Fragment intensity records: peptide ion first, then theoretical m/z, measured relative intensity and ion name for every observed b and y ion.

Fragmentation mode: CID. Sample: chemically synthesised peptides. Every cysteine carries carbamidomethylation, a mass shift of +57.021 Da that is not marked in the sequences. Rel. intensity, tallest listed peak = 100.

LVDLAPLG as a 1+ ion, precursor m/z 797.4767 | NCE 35
	peak 286.1761 20 y3
	peak 328.1867 8 b3
	peak 357.2133 5 y4
	peak 441.2708 4 b4
	peak 512.3079 100 b5
	peak 585.3243 2 y6
	peak 609.3607 4 b6
	peak 722.4447 22 b7

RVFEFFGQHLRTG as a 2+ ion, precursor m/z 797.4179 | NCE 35
	peak 256.1768 2 b2
	peak 333.1881 8 y3
	peak 356.1985 4 y6^2
	peak 384.7092 4 y7^2
	peak 403.2452 14 b3
	peak 413.7159 2 b6^2
	peak 442.2267 6 b7^2
	peak 446.2722 12 y4
	peak 458.2434 4 y8^2
	peak 532.2878 70 b4
	peak 574.7855 68 b9^2
	peak 583.3311 24 y5
	peak 596.2989 16 y10^2
	peak 631.3275 36 b10^2
	peak 669.8331 10 y11^2
	peak 679.3562 38 b5
	peak 709.3780 100 b11^2
	peak 711.3896 14 y6
	peak 719.3673 24 y12^2
	peak 759.9019 22 b12^2
	peak 768.4111 52 y7
	peak 826.4246 18 b6
	peak 883.4461 12 b7
	peak 915.4796 24 y8
	peak 1011.5047 62 b8
	peak 1062.5480 96 y9
	peak 1148.5636 32 b9
	peak 1191.5906 14 y10
	peak 1261.6477 18 b10
	peak 1338.6589 36 y11
	peak 1437.7274 22 y12

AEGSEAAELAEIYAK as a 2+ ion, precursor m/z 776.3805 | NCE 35
	peak 258.1085 4 b3
	peak 345.1405 6 b4
	peak 381.2133 44 y3
	peak 468.7555 1 y8^2
	peak 474.1831 9 b5
	peak 494.2973 36 y4
	peak 545.2202 15 b6
	peak 616.2573 18 b7
	peak 623.3399 62 y5
	peak 676.3406 7 y13^2
	peak 694.3770 88 y6
	peak 740.8619 5 y14^2
	peak 745.2999 27 b8
	peak 807.4611 65 y7
	peak 858.3840 35 b9
	peak 929.4211 33 b10
	peak 936.5037 91 y8
	peak 1007.5408 100 y9
	peak 1058.4636 27 b11
	peak 1078.5779 75 y10
	peak 1171.5477 38 b12
	peak 1207.6205 25 y11
	peak 1294.6525 6 y12
	peak 1334.6111 19 b13
	peak 1351.6740 25 y13
	peak 1405.6482 9 b14

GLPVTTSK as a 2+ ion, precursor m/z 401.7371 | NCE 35
	peak 171.1128 9 b2
	peak 316.6843 100 y6^2
	peak 436.2402 1 y4
	peak 535.3086 1 y5
	peak 632.3614 34 y6

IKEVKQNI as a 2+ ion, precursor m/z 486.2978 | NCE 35
	peak 242.1863 25 b2
	peak 246.1448 3 y2
	peak 371.2289 18 b3
	peak 374.2034 6 y3
	peak 420.7505 14 b7^2
	peak 429.7558 85 y7^2
	peak 470.2973 16 b4
	peak 502.2984 16 y4
	peak 598.3923 8 b5
	peak 601.3668 24 y5
	peak 726.4509 6 b6
	peak 730.4094 100 y6
	peak 840.4938 1 b7
	peak 858.5043 3 y7

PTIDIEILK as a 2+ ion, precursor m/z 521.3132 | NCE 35
	peak 199.1077 17 b2
	peak 260.1969 5 y2
	peak 312.1918 2 b3
	peak 373.2809 7 y3
	peak 427.2187 15 b4
	peak 502.3235 8 y4
	peak 540.3028 2 b5
	peak 615.4076 20 y5
	peak 669.3454 6 b6
	peak 730.4345 47 y6
	peak 782.4294 8 b7
	peak 843.5186 100 y7
	peak 895.5135 5 b8
	peak 944.5663 34 y8

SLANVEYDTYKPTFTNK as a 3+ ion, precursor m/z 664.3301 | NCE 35
	peak 201.1234 12 b2
	peak 272.1605 6 b3
	peak 386.2034 6 b4
	peak 485.2718 18 b5
	peak 689.3379 18 y11^2
	peak 707.3723 12 y6
	peak 753.8592 100 y12^2
	peak 803.3934 41 y13^2
	peak 860.4149 71 y14^2

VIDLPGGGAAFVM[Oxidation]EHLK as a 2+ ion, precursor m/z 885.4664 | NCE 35
	peak 328.1867 21 b3
	peak 397.2558 2 y3
	peak 441.2708 5 b4
	peak 526.2984 2 y4
	peak 588.2975 1 y11^2
	peak 616.8082 2 y12^2
	peak 665.3347 100 y13^2
	peak 673.3338 9 y5
	peak 709.3879 2 b8
	peak 721.8766 39 y14^2
	peak 755.8716 2 b15^2
	peak 772.4022 10 y6
	peak 779.3901 14 y15^2
	peak 780.4250 4 b9
	peak 812.4136 2 b16^2
	peak 835.9322 2 y16^2
	peak 851.4622 3 b10
	peak 919.4706 12 y7
	peak 990.5077 14 y8
	peak 998.5306 3 b11
	peak 1061.5448 6 y9
	peak 1097.5990 3 b12
	peak 1118.5663 7 y10
	peak 1175.5878 7 y11
	peak 1232.6093 11 y12
	peak 1329.6620 84 y13
	peak 1510.7358 2 b15
	peak 1557.7729 2 y15

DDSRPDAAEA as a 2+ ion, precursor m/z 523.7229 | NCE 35
	peak 219.0975 2 y2
	peak 290.1347 1 y3
	peak 408.6960 1 y8^2
	peak 414.6778 5 b8^2
	peak 466.2094 21 y9^2
	peak 474.1943 7 b4
	peak 476.1987 2 y5
	peak 479.1991 100 b9^2
	peak 573.2515 4 y6
	peak 686.2740 2 b6
	peak 757.3111 4 b7
	peak 816.3846 1 y8
	peak 828.3483 15 b8
	peak 957.3908 2 b9

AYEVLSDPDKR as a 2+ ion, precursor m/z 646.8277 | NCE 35
	peak 235.1077 20 b2
	peak 303.2139 100 y2
	peak 315.6639 1 y5^2
	peak 359.1799 8 y6^2
	peak 364.1503 32 b3
	peak 415.7220 13 y7^2
	peak 418.2408 4 y3
	peak 463.2187 29 b4
	peak 465.2562 28 y8^2
	peak 515.2936 89 y4
	peak 529.7775 83 y9^2
	peak 559.7719 3 b10^2
	peak 576.3028 29 b5
	peak 611.3091 22 y10^2
	peak 630.3206 45 y5
	peak 663.3348 7 b6
	peak 717.3526 83 y6
	peak 778.3618 31 b7
	peak 830.4366 73 y7
	peak 929.5051 21 y8
	peak 990.4415 40 b9
	peak 1058.5476 9 y9
	peak 1118.5364 1 b10

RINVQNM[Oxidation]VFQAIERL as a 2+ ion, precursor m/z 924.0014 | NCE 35
	peak 288.2030 29 y2
	peak 483.3038 7 b4
	peak 601.3668 14 y5
	peak 611.3624 14 b5
	peak 659.3403 21 b11^2
	peak 725.4053 21 b6
	peak 729.4254 14 y6
	peak 789.4089 14 y13^2
	peak 858.4541 100 b14^2
	peak 872.4407 7 b7
	peak 876.4938 14 y7
	peak 971.5091 14 b8
	peak 975.5622 14 y8
	peak 1118.5775 14 b9
	peak 1236.6405 7 y10
	peak 1246.6361 14 b10
	peak 1317.6732 14 b11
	peak 1430.7573 14 b12
	peak 1559.7999 29 b13